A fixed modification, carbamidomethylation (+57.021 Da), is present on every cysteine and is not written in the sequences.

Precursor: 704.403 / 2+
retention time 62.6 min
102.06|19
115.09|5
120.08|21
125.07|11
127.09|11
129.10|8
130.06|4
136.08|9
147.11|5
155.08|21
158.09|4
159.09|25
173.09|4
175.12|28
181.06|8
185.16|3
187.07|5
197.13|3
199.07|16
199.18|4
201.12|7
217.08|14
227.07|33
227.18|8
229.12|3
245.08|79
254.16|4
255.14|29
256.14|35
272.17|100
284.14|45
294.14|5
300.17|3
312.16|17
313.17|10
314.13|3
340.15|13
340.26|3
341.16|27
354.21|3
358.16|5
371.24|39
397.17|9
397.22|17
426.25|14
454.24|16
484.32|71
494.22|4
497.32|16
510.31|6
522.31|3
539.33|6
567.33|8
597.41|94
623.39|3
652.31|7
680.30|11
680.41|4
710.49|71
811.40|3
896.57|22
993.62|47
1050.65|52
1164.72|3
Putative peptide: EDIGPWLILVPR
Estimated probability: 0.99
Modified residues: none
Calculated monoisotopic mass: 1406.7922 Da
Matched intensity: 85%
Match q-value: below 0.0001
Protein match: HIT domain-containing protein (VSAL_I2174, B6EII9)
Protein's organism: Aliivibrio salmonicida
Annotated peaks: a1 102.06; int GP-28 127.09; int GP 155.08; y1-17 158.09; imm(W) 159.09; y1 175.12; int VP 197.13; int LI-28 199.18; int DI-28 201.12; a2 217.08; b2-18 227.07; int LI 227.18; int DI 229.12; b2 245.08; y2-18 254.16; y2-17 255.14; int PW-28 256.14; y2 272.17; int PW 284.14; int WL 300.17; b3-18 340.15; int LIL 340.26; int GPW 341.16; y3-17 354.21; b3 358.16; y3 371.24; b4-18 397.17; int PWL 397.22; int IGPW 454.24; y4 484.32; b5-18 494.22; y8^2 497.32; int PWLI 510.31; y5 597.41; int PWLIL 623.39; b6-18 680.30; y6 710.49; b7 811.40; y7 896.57; y8 993.62; y9 1050.65

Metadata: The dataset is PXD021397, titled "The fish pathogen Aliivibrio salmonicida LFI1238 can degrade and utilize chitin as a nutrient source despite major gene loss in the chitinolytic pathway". Organism(s): Aliivibrio salmonicida LFI1238. Cultures in minimal medium with 1% beta-chitin harvested at mid-exponential phase; supernatant, pellet and chitin-bound fractions; BugBuster lysis, TCA precipitation, short SDS-gel cleanup, in-gel trypsin digestion, C18 ZipTip; label-free LC-MS/MS on Q Exactive. Experimental condition: strain: LFI1238; medium: minimal medium with 1% beta-chitin as sole carbon source; time: mid-exponential phase. The protein sample was treated with trypsin for digestion. Peptides were fragmented with HCD and the spectra were recorded on Q Exactive.